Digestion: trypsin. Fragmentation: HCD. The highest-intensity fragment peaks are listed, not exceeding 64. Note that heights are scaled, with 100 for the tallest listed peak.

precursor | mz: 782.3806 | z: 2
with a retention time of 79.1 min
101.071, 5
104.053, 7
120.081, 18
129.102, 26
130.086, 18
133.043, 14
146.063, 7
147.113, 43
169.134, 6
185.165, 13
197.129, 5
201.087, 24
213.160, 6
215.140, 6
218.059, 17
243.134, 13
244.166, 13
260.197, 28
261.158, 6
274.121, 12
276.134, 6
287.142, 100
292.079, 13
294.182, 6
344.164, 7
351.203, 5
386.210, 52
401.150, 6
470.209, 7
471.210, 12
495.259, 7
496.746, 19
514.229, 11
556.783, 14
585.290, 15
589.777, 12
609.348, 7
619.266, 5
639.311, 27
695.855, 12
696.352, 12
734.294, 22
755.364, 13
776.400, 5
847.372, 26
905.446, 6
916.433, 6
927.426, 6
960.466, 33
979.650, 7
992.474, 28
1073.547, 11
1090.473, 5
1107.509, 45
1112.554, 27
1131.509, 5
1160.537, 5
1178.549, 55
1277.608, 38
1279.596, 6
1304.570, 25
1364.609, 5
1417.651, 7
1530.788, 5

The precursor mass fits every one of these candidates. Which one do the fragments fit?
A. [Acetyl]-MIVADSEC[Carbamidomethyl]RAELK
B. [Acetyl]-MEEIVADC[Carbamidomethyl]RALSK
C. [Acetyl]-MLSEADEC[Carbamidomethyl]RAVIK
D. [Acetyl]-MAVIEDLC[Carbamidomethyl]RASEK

Final answer: A, [Acetyl]-MIVADSEC[Carbamidomethyl]RAELK. The matched b and y ions number 16 for A, 3 for B, 8 for C and 5 for D.

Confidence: almost certain, 99%
Peak assignments: 104.053: imm. M, 129.102: y1-H2O, 130.086: y1-NH3, 133.043: imm. C(cam), 146.063: a1, 147.113: y1, 185.165: int. IV-CO, 201.087: int. AE, 213.160: int. IV, 215.140: int. EL-CO, 243.134: int. EL, 260.197: y2, 287.142: b2, 386.210: b3, 496.746: y8 2+, 589.777: y10 2+, 639.311: y11 2+, 695.855: y12 2+, 696.352: y12 2+ iso1, 776.400: y6, 905.446: y7, 992.474: y8, 1090.473: y9-NH3, 1107.509: y9, 1160.537: y10-H2O, 1178.549: y10, 1277.608: y11, 1304.570: b11, 1417.651: b12